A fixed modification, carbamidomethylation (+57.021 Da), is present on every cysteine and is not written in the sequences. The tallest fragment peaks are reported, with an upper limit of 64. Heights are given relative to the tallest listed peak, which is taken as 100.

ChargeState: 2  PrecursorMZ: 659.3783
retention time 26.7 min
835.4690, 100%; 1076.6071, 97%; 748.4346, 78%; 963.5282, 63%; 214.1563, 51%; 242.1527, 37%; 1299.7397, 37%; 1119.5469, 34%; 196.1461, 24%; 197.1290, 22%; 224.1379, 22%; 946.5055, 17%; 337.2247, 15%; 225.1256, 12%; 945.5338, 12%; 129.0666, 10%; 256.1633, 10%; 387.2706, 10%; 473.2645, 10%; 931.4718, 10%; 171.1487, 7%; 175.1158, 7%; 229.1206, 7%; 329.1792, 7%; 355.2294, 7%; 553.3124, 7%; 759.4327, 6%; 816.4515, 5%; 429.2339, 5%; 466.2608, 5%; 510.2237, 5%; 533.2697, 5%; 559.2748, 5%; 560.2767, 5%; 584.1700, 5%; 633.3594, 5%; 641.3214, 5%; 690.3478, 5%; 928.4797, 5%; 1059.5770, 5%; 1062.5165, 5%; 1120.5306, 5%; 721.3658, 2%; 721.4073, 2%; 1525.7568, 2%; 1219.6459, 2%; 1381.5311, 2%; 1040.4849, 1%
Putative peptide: QIIQSPTYIVR
Chance of being right: 0.99
Mods: none | Chemical formula: C60H100N16O17 | Error: -2.4 ppm | Bond coverage: 6 of 10 | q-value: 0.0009 | Observed mass: 1316.742 Da | Order not fixed by the main ion series: Q1-I2, P6-Y8, I9-V10
Fragment matches: [(175.1158, "y1"), (214.1563, "a2"), (224.1379, "b2-H2O"), (225.1256, "b2-NH3"), (242.1527, "b2"), (329.1792, "internal-IQS"), (337.2247, "b3-H2O"), (355.2294, "b3"), (387.2706, "y3"), (466.2608, "b4-NH3"), (473.2645, "y8-H2O++"), (633.3594, "y5-H2O"), (748.4346, "y6"), (835.4690, "y7"), (931.4718, "b8"), (945.5338, "y8-H2O"), (946.5055, "y8-NH3"), (963.5282, "y8"), (1059.5770, "y9-NH3"), (1076.6071, "y9")]

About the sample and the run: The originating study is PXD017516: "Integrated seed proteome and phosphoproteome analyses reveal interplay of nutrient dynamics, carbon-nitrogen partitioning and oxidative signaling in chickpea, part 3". Sample from Cicer arietinum. Digestion protease: trypsin. Instrument for these spectra: TripleTOF 6600.